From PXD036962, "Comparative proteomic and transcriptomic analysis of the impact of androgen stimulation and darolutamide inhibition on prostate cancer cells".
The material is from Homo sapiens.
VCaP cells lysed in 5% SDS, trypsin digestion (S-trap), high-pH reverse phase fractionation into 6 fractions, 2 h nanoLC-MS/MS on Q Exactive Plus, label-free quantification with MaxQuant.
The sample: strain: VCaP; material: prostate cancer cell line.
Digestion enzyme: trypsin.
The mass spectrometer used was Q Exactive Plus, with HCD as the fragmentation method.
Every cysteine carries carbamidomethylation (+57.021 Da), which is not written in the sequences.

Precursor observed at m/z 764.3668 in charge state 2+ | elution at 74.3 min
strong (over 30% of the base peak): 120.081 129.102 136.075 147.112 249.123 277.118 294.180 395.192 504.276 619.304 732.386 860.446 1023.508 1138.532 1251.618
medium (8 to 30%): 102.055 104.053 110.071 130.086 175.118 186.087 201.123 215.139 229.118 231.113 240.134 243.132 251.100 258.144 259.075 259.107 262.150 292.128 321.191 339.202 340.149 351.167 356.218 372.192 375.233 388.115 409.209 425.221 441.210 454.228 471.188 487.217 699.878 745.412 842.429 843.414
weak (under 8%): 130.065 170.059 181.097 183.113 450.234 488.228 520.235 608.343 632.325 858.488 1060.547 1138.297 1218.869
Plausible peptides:
1. EFLDYQLDELSR (very high, 99%)
Modified residues: none | Calculated monoisotopic mass: 1526.7253 Da | Mass error: -4.1 ppm | Cleavages seen: 10 of 11 | From protein: Probable helicase senataxin (SETX, Q7Z333)
Interpreted peaks:
- y1, 175.118
- y2, 262.150
- y3, 375.233
- y4, 504.276
- y5, 619.304
- y6, 732.386
- y7, 860.446
- y8, 1023.508
- y9, 1138.532
- y10, 1251.618
- b2, 277.118
- y7-H2O, 842.429
- y7-NH3, 843.414
- b2-H2O, 259.107
- b3-H2O, 372.192
- b4-H2O, 487.217
- a1, 102.055
- a2, 249.123
- internal LS-H2O, 183.113
- internal LS, 201.123
- internal EL-CO, 215.139
- internal LD, 229.118
- internal EL, 243.132
- internal YQ, 292.128
- internal LDYQ, 520.235
- immonium F, 120.081
- immonium Y, 136.075